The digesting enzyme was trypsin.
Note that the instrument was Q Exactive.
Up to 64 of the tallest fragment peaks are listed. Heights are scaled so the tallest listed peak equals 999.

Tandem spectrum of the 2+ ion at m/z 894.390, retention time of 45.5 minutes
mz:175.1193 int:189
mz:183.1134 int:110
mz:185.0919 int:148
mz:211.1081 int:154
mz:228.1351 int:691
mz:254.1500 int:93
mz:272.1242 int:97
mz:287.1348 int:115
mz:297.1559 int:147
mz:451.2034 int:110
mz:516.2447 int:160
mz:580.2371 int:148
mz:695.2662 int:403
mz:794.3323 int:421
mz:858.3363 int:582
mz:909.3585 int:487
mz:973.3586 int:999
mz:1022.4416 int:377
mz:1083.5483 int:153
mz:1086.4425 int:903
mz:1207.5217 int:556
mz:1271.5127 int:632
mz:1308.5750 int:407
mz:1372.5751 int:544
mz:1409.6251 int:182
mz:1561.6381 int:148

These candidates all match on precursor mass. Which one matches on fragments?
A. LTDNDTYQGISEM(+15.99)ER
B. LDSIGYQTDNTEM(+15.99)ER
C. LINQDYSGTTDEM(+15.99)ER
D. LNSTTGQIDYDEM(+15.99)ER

LNSTTGQIDYDEM(+15.99)ER (D). For the b and y ions, the match counts are 3 for A, 3 for B, 5 for C and 10 for D.

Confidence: very strong, 99%
Fragment annotation:
y(1) 175.1193
b(2)-NH3 211.1081
b(2) 228.1351
y(2)-NH3 287.1348
b(3)-H2O 297.1559
y(3) 451.2034
y(4)-CH4SO 516.2447
y(4) 580.2371
y(5) 695.2662
y(6)-CH4SO 794.3323
y(6) 858.3363
y(7)-CH4SO 909.3585
y(7) 973.3586
y(8)-CH4SO 1022.4416
y(8) 1086.4425
y(10)-CH4SO 1207.5217
y(10) 1271.5127
y(11)-CH4SO 1308.5750
y(11) 1372.5751
y(12)-CH4SO 1409.6251